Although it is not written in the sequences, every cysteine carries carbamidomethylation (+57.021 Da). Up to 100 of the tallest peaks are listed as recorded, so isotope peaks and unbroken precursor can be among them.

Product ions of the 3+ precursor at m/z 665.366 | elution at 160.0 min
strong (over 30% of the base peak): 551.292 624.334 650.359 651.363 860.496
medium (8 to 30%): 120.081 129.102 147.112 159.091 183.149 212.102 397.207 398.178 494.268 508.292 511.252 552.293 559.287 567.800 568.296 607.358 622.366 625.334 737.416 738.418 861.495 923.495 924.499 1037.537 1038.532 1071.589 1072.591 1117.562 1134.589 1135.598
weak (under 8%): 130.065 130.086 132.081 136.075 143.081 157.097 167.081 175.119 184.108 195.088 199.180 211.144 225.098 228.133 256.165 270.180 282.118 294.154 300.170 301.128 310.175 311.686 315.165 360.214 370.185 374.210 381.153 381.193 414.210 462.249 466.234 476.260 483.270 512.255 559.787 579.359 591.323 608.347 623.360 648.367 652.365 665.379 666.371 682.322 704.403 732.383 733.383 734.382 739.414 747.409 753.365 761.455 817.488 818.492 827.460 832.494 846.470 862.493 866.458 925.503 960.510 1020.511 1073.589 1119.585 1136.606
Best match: [Carbamyl]-LLSHGVPLPNWLINSYK - very strong, 99%
Molecular formula: C94H144N24O24
Intensity explained: 79%
Bond coverage: 15 of 16
From protein: Nuclear pore complex protein Nup160 (NUP160, Q12769)
Residues: 1314-1330
Taxon: Homo sapiens
Neutral mass: 1993.076 Da
Interpreted peaks: 129.102 = a1; 130.086 = y1-NH3; 136.075 = immonium Y; 147.112 = y1; 157.097 = b1; 159.091 = immonium W; 183.149 = internal PL-CO; 184.108 = internal PN-CO; 195.088 = internal HG; 211.144 = internal PL; 212.102 = internal PN; 225.098 = internal SH; 228.133 = internal IN; 270.180 = b2; 282.118 = internal SHG; 294.154 = internal HGV; 300.170 = internal WL; 301.128 = internal NW; 310.175 = y2; 315.165 = internal INS; 374.210 = b7++; 397.207 = y3; 398.178 = internal PNW; 414.210 = internal NWL; 462.249 = y7++; 476.260 = b4-H2O; 494.268 = b4; 511.252 = y4; 512.255 = y4 iso1; 551.292 = b5; 552.293 = b5 iso1; 559.287 = y9-NH3++; 559.787 = y9-NH3++ iso1; 567.800 = y9++; 622.366 = a6; 624.334 = y5; 625.334 = y5 iso1; 650.359 = b6; 651.363 = b6 iso1; 652.365 = b6 iso2; 737.416 = y6; 738.418 = y6 iso1; 747.409 = b7; 860.496 = b8; 861.495 = b8 iso1; 862.493 = b8 iso2; 923.495 = y7; 924.499 = y7 iso1; 925.503 = y7 iso2; 1020.511 = y8-NH3; 1037.537 = y8; 1038.532 = y8 iso1; 1071.589 = b10; 1072.591 = b10 iso1; 1073.589 = b10 iso2; 1117.562 = y9-NH3; 1134.589 = y9; 1135.598 = y9 iso1; 1136.606 = y9 iso2

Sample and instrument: The sample comes from Homo sapiens. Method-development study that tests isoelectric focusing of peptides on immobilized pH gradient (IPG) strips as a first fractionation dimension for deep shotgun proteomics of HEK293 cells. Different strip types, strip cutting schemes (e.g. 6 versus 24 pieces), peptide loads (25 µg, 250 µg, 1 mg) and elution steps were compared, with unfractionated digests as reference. Recorded for this sample: run type: fraction series; strain: HEK293; material: cells; dose: 1 mg peptide; fraction: 06. Protease: trypsin. The fragmentation method was HCD.